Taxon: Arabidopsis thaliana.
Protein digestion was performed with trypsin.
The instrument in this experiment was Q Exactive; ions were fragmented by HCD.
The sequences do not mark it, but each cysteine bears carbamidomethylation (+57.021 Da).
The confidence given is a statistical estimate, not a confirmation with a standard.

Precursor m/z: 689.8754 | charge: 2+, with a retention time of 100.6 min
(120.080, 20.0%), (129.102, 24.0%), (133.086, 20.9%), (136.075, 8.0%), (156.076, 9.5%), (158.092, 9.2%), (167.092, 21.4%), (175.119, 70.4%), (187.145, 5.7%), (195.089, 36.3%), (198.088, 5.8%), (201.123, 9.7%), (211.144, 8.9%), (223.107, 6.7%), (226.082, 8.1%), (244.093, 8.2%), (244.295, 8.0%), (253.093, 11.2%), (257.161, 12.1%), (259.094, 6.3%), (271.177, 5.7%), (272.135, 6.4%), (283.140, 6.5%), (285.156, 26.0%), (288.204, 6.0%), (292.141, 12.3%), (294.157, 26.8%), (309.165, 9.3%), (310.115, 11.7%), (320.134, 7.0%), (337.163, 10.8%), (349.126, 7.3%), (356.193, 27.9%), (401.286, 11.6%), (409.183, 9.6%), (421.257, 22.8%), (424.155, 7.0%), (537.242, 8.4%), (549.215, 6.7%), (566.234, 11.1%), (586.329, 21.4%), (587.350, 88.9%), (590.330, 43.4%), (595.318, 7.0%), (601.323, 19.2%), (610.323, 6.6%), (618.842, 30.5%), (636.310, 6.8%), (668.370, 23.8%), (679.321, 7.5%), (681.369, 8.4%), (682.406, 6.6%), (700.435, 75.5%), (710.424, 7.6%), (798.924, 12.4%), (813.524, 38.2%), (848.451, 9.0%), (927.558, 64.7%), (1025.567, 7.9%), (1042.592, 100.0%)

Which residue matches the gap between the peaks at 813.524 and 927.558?
Gap 114.034: asparagine (N), residue mass 114.043.

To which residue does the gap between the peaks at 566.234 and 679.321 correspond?
With a residue mass of 113.084, leucine or isoleucine (L/I) matches the gap of 113.087.

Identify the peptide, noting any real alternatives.
(+43.01)-VGHDNLIGEIIR (90%)

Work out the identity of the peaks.
y1-NH3+ 158.092
internal-GH-CO 167.092
y1+ 175.119
internal-GH 195.089
internal-HD 253.093
y2-NH3+ 271.177
y2+ 288.204
a3+ 309.165
internal-GHD 310.115
b3+ 337.163
y3+ 401.286
b5-NH3+ 549.215
b5+ 566.234
y5+ 587.350
y10++ 590.330
y11-NH3++ 610.323
y11++ 618.842
b6+ 679.321
prec-NH3++ 681.369
y6+ 700.435
y7+ 813.524
y8+ 927.558
y9-NH3+ 1025.567
y9+ 1042.592

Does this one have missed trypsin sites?
There are none.

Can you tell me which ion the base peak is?
Peak m/z 1042.592 -> y9+: the last 9 residues (DNLIGEIIR), charge 1+.

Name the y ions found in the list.
y1, y2, y3, y5, y6, y7, y8, y9, y10 and y11.

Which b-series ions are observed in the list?
b3, b5 and b6.